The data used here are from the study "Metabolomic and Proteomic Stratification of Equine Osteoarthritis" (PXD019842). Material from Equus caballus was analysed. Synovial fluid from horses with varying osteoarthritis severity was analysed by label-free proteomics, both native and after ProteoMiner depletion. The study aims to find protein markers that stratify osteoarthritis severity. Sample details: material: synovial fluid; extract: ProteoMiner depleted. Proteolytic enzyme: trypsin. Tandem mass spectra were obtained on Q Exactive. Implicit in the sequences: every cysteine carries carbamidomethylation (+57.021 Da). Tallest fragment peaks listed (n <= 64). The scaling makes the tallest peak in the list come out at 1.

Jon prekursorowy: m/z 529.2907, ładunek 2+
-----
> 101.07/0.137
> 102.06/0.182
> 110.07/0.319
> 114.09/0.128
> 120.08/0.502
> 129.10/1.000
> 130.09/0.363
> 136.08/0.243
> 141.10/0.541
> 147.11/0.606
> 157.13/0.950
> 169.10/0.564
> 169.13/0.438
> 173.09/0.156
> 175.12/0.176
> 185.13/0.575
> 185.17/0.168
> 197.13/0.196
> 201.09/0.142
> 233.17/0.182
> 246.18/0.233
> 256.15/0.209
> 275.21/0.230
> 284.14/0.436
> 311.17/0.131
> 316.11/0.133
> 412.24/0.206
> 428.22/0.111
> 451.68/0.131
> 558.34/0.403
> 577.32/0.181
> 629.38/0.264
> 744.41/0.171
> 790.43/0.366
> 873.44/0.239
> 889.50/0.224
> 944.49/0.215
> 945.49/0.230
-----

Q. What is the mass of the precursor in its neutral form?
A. Multiplying (m/z − 1.00728) by 2 gives a neutral mass of 1056.567 Da.

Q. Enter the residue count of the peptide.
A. It has 9 residues.

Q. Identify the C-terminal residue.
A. Residue: lysine (K).

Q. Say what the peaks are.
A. 147.11 = y1, 275.21 = y2, 558.34 = y4, 629.38 = y5, 744.41 = y6, 873.44 = y7, 944.49 = y8, 185.13 = b2, 129.10 = y1-H2O, 130.09 = y1-NH3, 428.22 = y7-H2O^2, 157.13 = a2, 316.11 = int AED, 412.24 = int PWK, 102.06 = imm E, 945.49 = y8 isotope

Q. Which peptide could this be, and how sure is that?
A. LAEDAPWKK [99%]